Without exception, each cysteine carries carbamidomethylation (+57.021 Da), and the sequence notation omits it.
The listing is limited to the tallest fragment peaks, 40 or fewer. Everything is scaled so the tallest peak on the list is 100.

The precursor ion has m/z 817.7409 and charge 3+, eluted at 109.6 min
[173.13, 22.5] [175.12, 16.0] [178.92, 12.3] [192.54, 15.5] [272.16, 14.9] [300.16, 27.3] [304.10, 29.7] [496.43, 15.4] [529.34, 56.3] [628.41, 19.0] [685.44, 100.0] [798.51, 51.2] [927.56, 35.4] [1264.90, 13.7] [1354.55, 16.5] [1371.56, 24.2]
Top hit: LMESHGFEEYMK[Acetyl]ELGVGLALR
How sure: 0.90
PTMs: acetylation on K12 | Calculated monoisotopic mass: 2450.1974 Da | Precursor mass error: +1.4 ppm | Share of listed intensity explained: 72% | Backbone bonds with an ion: 7 of 20 | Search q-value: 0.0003 | Species: Mus musculus | Measured neutral mass: 2450.201 Da
Ion assignments: 175.12 -> y1 | 272.16 -> int. K[Acetyl]E-28 | 300.16 -> int. K[Acetyl]E | 529.34 -> y5 | 628.41 -> y6 | 685.44 -> y7 | 798.51 -> y8 | 927.56 -> y9 | 1354.55 -> b11

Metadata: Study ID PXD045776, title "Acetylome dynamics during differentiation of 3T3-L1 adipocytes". The analysed material came from Mus musculus. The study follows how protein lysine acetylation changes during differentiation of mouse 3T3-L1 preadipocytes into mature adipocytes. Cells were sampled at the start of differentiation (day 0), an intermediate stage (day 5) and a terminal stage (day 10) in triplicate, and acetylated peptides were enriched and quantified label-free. Experimental condition: strain: 3T3-L1; material: differentiating adipocyte cells; extract: acetyl-lysine peptide immunoaffinity enrichment. Peptides were generated by digestion with trypsin. Instrument of acquisition: Q Exactive HF.